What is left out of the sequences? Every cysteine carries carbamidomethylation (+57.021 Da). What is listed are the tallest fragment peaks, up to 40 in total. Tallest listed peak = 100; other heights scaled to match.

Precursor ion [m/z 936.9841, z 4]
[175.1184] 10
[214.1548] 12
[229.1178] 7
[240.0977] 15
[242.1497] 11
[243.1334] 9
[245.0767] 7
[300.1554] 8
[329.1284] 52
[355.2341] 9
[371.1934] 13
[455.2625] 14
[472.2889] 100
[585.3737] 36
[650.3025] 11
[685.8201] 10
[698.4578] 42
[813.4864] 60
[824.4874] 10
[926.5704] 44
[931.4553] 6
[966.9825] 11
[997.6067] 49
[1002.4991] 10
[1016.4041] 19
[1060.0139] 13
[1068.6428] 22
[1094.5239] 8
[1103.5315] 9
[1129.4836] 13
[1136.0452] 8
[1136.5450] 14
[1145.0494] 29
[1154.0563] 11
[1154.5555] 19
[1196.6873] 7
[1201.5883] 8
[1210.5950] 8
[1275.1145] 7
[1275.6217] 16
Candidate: CPAPATTDSDILGALLAHGAADSTLEQAALDLLPTVR (almost certain)
Formula: C161H266N44O56S
Theoretical neutral mass: 3743.9040 Da
Mass error: +0.9 ppm
Intensity explained: 88%
Bond coverage: 19 of 36
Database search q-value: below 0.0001
Source protein: Amidophosphoribosyltransferase (purF, P9WHQ7)
Residues: 160-196
Organism: Mycobacterium tuberculosis
Observed mass: 3743.907 Da
Order taken from the database: C1-A3, P4-D10, L12-G19, P34-V36
Annotated peaks: y1+ = 175.1184, int. DI = 229.1178, int. LGA = 242.1497, int. LE = 243.1334, int. ALD = 300.1554, b3+ = 329.1284, int. ILGA = 355.2341, int. LEQ = 371.1934, y4-NH3+ = 455.2625, y4+ = 472.2889, y5+ = 585.3737, y6+ = 698.4578, y7+ = 813.4864, y8+ = 926.5704, b19++ = 931.4553, b20++ = 966.9825, y9+ = 997.6067, b21++ = 1002.4991, b10+ = 1016.4041, b22++ = 1060.0139, y10+ = 1068.6428, b23-H2O++ = 1094.5239, b23++ = 1103.5315, b11+ = 1129.4836, b24-H2O++ = 1145.0494, b24++ = 1154.0563, b24++ iso1 = 1154.5555, b25-H2O++ = 1201.5883, b25++ = 1210.5950, b26++ = 1275.1145, b26++ iso1 = 1275.6217

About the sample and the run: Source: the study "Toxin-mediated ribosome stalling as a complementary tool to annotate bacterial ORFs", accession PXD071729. Origin (species): Mycobacterium tuberculosis H37Rv. The protease used was trypsin. Data were collected on Orbitrap Eclipse.